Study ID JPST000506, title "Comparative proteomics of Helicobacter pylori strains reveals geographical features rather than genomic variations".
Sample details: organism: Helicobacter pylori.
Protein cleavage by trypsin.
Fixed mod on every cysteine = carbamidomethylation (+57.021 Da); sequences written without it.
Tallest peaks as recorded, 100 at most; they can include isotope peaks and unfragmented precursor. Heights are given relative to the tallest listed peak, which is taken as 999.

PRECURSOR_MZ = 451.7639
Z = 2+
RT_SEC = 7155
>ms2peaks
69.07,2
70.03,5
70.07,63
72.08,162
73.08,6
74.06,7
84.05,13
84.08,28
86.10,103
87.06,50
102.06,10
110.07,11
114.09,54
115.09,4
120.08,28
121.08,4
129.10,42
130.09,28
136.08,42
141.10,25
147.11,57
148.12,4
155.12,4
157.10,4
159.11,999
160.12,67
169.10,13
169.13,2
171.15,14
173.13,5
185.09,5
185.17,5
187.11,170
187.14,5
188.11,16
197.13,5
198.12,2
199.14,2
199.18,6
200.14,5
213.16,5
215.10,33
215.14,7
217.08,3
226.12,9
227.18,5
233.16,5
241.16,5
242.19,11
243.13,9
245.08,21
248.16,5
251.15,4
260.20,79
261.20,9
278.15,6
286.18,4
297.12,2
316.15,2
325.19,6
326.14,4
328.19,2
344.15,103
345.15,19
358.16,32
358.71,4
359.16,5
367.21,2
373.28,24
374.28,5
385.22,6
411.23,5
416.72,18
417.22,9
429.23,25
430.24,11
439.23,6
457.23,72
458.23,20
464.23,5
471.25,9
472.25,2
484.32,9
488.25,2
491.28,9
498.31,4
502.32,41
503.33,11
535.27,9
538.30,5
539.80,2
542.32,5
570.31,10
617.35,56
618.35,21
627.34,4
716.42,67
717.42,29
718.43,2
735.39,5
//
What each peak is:
147.11: y1
260.20: y2
373.28: y3
502.32: y4
617.35: y5
716.42: y6
358.71: y6++
187.11: b2
286.18: b3
129.10: y1-H2O
130.09: y1-NH3
242.19: y2-H2O
484.32: y4-H2O
169.10: b2-H2O
159.11: a2
171.15: int. VV-CO
199.14: int. VV
199.18: int. II-CO
215.10: int. VD
217.08: int. DE-CO
227.18: int. II
243.13: int. EI
245.08: int. DE
326.14: int. VDE-H2O
344.15: int. VDE
358.16: int. DEI
457.23: int. VDEI
471.25: int. DEII
72.08: imm. V
84.05: imm. E-H2O
84.08: imm. K-NH3
86.10: imm. L/I
102.06: imm. E
73.08: imm. V 13C
148.12: y1 13C
160.12: a2 13C
188.11: b2 13C
261.20: y2 13C
345.15: int. VDE 13C
359.16: int. DEI 13C
374.28: y3 13C
458.23: int. VDEI 13C
472.25: int. DEII 13C
503.33: y4 13C
618.35: y5 13C
717.42: y6 13C
718.43: y6 13C2
Putative IDs:
  SVVDEIIK - 0.99
Modified residues: none
Elemental formula: C40H71N9O14
Theoretical neutral mass: 901.5120 Da
Mass error: +1.3 ppm
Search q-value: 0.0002
Observed mass: 901.513 Da
Stretches of unproven order: S1-V2